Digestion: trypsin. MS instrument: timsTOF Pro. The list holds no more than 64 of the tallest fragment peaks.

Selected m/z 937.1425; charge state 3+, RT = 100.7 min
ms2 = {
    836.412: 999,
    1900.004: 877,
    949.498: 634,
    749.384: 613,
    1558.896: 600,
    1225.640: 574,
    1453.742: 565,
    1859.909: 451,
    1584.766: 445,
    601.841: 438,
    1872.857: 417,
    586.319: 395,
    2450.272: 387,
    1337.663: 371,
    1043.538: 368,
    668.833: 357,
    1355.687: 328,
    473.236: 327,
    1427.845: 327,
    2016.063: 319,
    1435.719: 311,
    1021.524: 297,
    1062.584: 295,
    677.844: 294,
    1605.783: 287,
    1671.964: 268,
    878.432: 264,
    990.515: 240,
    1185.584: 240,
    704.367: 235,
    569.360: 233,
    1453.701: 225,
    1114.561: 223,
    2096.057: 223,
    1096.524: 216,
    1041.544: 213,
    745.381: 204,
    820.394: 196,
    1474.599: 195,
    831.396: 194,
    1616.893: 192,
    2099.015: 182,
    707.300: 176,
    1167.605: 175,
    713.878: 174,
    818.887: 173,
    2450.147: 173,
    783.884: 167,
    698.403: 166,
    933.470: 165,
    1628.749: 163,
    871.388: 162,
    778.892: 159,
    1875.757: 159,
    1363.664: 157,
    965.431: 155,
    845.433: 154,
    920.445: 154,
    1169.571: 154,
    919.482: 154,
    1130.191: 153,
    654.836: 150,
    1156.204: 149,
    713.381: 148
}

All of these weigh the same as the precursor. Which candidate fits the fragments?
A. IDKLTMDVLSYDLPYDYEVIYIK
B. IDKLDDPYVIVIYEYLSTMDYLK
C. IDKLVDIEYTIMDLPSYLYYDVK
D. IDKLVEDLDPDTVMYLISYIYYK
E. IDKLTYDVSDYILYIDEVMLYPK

D, sequence IDKLVEDLDPDTVMYLISYIYYK.

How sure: almost certain
Peak labels:
- y3, 473.236
- b5, 569.360
- y4, 586.319
- b12-H2O(2+), 668.833
- b12(2+), 677.844
- b6, 698.403
- int(PDTVMY), 707.300
- y5, 749.384
- y12(2+), 778.892
- b14-H2O(2+), 783.884
- y6, 836.412
- y7, 949.498
- b9, 1041.544
- y8, 1062.584
- y9, 1225.640
- b12-NH3, 1337.663
- b13-H2O, 1435.719
- b13, 1453.742
- b14, 1584.766